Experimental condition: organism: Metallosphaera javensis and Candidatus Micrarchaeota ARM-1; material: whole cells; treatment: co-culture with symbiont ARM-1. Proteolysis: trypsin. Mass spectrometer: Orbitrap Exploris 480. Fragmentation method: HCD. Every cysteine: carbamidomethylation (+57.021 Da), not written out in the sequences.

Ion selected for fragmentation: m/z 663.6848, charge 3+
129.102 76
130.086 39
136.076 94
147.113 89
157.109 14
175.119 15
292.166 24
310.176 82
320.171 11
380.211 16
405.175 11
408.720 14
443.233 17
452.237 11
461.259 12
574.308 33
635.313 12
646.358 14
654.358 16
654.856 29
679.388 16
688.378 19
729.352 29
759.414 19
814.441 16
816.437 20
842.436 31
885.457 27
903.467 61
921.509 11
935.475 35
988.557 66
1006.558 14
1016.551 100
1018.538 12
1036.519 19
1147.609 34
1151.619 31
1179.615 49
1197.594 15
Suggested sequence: no peptide assigned
Observed mass: 1988.033 Da